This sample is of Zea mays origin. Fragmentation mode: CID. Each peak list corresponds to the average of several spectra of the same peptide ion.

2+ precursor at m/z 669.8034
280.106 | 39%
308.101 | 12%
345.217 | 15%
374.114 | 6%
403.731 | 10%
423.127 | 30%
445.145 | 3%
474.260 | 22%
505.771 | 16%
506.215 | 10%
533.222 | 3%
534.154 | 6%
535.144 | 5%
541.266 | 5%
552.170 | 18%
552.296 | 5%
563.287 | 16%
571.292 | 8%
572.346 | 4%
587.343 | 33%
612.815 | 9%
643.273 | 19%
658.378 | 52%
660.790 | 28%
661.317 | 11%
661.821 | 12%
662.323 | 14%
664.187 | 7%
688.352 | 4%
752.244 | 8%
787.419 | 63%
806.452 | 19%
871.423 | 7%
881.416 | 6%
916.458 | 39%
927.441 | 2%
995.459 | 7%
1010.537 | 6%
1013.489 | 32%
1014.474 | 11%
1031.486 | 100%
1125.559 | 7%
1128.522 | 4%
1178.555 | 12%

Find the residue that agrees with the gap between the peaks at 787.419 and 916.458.
Taking the difference yields 129.039, in agreement with glutamate (E), residue mass 129.043.

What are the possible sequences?
C(cam)FDEEALEGIR (confidence 99%)

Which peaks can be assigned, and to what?
345.217 y3+
474.260 y4+
587.343 y5+
658.378 y6+
787.419 y7+
916.458 y8+
1031.486 y9+
1178.555 y10+
308.101 b2+
423.127 b3+
552.170 b4+
752.244 b6+
534.154 b4-H2O+
280.106 a2+
660.790 precursor-H2O++
374.114 internal DEE
445.145 internal DEEA

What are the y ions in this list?
y3, y4, y5, y6, y7, y8, y9 and y10.

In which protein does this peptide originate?
L-lactate dehydrogenase (P29038), residues 242 to 252.

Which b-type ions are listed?
b2, b3, b4 and b6.

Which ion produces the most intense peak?
The signal at m/z 1031.486 corresponds to y9+, namely the last 9 residues (DEEALEGIR), charge 1+.